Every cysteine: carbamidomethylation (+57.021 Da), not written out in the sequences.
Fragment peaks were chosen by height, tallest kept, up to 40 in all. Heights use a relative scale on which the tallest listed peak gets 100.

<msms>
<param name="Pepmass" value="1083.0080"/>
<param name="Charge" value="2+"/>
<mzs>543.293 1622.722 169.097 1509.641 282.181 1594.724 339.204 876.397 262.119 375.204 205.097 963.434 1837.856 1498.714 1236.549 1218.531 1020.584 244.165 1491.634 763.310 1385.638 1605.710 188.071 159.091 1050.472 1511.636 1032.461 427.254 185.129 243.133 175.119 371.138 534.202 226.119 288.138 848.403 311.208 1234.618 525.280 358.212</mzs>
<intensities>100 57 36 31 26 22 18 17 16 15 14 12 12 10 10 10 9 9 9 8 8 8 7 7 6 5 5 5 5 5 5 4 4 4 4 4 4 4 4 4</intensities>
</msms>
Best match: SNYFNHLSSWSEGIPALGW
Estimated probability: 0.99
Competing matches: none found
PTMs: none | Error: +0.0 ppm | Intensity explained: 80% | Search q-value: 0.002 | Protein match: Adenylyl cyclase-associated protein (NEMVEDRAFT_v1g161560, A7RQH5) | Protein's organism: Nematostella vectensis | Termini: one end was not made by the enzyme | Stretches of unproven order: S1-H6, S11-G13, P15-A16
Ion assignments: y1 205.097 | y2 262.119 | y3 375.204 | y5 543.293 | b6 763.310 | b7 876.397 | b8 963.434 | b9 1050.472 | b10 1236.549 | b13 1509.641 | b14 1622.722 | b9-18 1032.461 | b10-18 1218.531 | b13-18 1491.634 | b14-17 1605.710 | a7 848.403 | a14 1594.724 | int. PA 169.097 | int. AL 185.129 | int. IPA 282.181 | int. GIPA 339.204 | immonium W 159.091

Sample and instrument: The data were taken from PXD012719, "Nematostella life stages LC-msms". Organism: Nematostella vectensis. The sample was digested using trypsin. MS instrument: Q Exactive. Processing: isotope clusters collapsed and converted to charge 1; other peaks left as measured.